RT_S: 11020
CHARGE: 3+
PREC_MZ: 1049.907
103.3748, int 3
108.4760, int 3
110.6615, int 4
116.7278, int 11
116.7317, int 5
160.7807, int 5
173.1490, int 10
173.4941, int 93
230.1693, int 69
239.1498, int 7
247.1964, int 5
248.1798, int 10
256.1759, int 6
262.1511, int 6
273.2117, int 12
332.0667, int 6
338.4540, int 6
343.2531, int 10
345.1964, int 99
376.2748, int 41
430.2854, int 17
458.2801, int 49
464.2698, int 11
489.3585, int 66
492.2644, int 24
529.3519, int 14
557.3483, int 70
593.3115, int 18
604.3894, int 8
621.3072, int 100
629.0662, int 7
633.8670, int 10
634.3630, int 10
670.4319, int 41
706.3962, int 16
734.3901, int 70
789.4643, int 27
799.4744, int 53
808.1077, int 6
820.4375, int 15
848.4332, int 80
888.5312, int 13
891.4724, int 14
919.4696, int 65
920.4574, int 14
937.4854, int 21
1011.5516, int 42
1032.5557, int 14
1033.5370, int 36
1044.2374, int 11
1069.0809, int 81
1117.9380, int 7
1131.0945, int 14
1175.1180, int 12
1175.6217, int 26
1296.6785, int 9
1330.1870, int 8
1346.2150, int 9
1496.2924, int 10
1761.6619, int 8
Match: (tmt)-DLVIEPDVRPGFNTYSVQVGQDLK(tmt)
ID confidence: very high
Molecular formula: C136[13C]8H229N33[15N]2O43 | Calculated monoisotopic mass: 3146.7018 Da | Backbone bonds with an ion: 12 of 23 | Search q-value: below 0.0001 | Order taken from the database: P6-D7, V8-R9, P10-Q18, G20-Q21
Ions assigned: y1 at 376.2748 | y2 at 489.3585 | y3 at 604.3894 | y5 at 789.4643 | y6 at 888.5312 | y17 2+ at 1069.0809 | y19 2+ at 1175.1180 | b1 at 345.1964 | b2 at 458.2801 | b3 at 557.3483 | b4 at 670.4319 | b5 at 799.4744 | b7 at 1011.5516 | b9 2+ at 633.8670 | b22 2+ at 1330.1870 | a2 at 430.2854 | a3 at 529.3519 | prec-NH3 3+ at 1044.2374 | int. VR at 256.1759 | cleaved tag at 230.1693 | b9 2+ isotope at 634.3630 | y19 2+ isotope at 1175.6217

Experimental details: Organism: Sus scrofa domesticus. Sample conditions: strain: Large White; material: myocardial tissue. Protein cleavage by trypsin. MS/MS on Orbitrap Fusion, fragmentation by HCD.